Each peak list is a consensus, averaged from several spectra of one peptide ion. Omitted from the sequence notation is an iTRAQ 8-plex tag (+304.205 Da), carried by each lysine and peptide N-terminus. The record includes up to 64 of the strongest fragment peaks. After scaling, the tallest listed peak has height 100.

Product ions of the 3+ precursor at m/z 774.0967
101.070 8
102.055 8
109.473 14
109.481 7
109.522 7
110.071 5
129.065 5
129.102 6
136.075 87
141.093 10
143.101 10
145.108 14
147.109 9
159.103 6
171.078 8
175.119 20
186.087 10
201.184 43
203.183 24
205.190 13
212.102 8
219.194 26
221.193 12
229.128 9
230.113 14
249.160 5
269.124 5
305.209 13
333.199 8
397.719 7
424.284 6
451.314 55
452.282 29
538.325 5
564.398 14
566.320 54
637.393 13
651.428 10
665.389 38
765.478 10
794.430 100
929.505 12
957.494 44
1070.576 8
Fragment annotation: 451.314 = y1 +K, 564.398 = y2 +I, 651.428 = y3 +S, 765.478 = y4 +N, 452.282 = b1 +F, 566.320 = b2 +N, 665.389 = b3 +V, 794.430 = b4 +E, 957.494 = b5 +Y, 1070.576 = b6 +I, 424.284 = a1, 538.325 = a2, 637.393 = a3, 929.505 = a5, 129.065 = AG internal, 186.087 = AGG internal, 212.102 = TQ-H2O internal, 230.113 = TQ internal, 101.070 = Imm-Q, 102.055 = Imm-E, 136.075 = Imm-Y, 305.209 = intact tag
Sequence: FNVEYIAGGATQNSIK
Confidence: 0.99
Could also be: none in contention
Mods: only the fixed ones
Share of listed intensity explained: 68%
Cleavages seen: 10 of 15
Order not fixed by the main ion series: A7-Q12

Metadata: The sample was prepared from Arabidopsis thaliana. Precursor fragmentation: HCD.